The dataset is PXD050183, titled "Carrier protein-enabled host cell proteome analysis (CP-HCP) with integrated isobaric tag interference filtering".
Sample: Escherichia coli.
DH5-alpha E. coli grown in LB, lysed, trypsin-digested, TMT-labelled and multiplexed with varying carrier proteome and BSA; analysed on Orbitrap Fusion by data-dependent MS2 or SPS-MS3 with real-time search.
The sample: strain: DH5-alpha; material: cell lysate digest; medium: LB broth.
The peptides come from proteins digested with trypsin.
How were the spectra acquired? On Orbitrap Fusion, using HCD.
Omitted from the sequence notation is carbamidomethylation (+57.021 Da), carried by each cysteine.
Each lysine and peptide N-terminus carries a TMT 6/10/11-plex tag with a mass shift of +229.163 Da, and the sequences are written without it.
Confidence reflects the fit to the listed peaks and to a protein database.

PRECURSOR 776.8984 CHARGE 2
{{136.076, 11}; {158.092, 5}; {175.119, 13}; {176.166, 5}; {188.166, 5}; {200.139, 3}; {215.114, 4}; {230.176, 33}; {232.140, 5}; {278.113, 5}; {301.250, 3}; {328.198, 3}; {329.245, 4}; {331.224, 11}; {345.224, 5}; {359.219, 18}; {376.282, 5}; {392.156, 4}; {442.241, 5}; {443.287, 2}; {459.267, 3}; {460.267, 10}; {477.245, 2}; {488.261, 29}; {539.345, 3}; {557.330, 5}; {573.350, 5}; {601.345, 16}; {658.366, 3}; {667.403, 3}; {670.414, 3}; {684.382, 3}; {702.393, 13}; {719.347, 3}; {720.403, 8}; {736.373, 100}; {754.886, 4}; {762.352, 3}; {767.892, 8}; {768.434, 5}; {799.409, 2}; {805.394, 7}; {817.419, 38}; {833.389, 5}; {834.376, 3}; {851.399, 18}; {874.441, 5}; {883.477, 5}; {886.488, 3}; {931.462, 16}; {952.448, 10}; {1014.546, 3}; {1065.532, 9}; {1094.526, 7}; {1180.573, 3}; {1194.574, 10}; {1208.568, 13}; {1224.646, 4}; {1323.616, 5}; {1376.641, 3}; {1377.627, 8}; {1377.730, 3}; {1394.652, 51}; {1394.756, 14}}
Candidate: EELTN(+0.98)GGYNIGR
Confidence: 99%
Modifications: deamidation on N5
Formula: C63[13C]4H106N17[15N]O24
Error: +5.8 ppm
Intensity explained: 66%
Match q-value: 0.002
Protein's organism: Escherichia coli
Stretches of unproven order: none
Fragment matches:
{{136.076, 11} "immonium Y"; {158.092, 5} "y1-NH3"; {175.119, 13} "y1"; {176.166, 5} "?"; {188.166, 5} "?"; {200.139, 3} "?"; {215.114, 4} "y2-NH3"; {230.176, 33} "?"; {232.140, 5} "y2"; {278.113, 5} "int. YN"; {301.250, 3} "?"; {328.198, 3} "y3-NH3"; {329.245, 4} "?"; {331.224, 11} "a1"; {345.224, 5} "y3"; {359.219, 18} "b1"; {376.282, 5} "?"; {392.156, 4} "int. GGYN"; {442.241, 5} "y4-NH3"; {443.287, 2} "?"; {459.267, 3} "y4"; {460.267, 10} "a2"; {477.245, 2} "?"; {488.261, 29} "b2"; {539.345, 3} "?"; {557.330, 5} "?"; {573.350, 5} "a3"; {601.345, 16} "b3"; {658.366, 3} "?"; {667.403, 3} "?"; {670.414, 3} "?"; {684.382, 3} "b4-H2O"; {702.393, 13} "b4"; {719.347, 3} "y7-NH3"; {720.403, 8} "?"; {736.373, 100} "y7"; {754.886, 4} "?"; {762.352, 3} "?"; {767.892, 8} "parent-H2O 2+"; {768.434, 5} "?"; {799.409, 2} "b5-H2O"; {805.394, 7} "?"; {817.419, 38} "b5"; {833.389, 5} "?"; {834.376, 3} "y8-NH3"; {851.399, 18} "y8"; {874.441, 5} "b6"; {883.477, 5} "?"; {886.488, 3} "?"; {931.462, 16} "b7"; {952.448, 10} "y9"; {1014.546, 3} "?"; {1065.532, 9} "y10"; {1094.526, 7} "b8"; {1180.573, 3} "a9"; {1194.574, 10} "y11"; {1208.568, 13} "b9"; {1224.646, 4} "?"; {1323.616, 5} "?"; {1376.641, 3} "?"; {1377.627, 8} "?"; {1377.730, 3} "?"; {1394.652, 51} "?"; {1394.756, 14} "?"}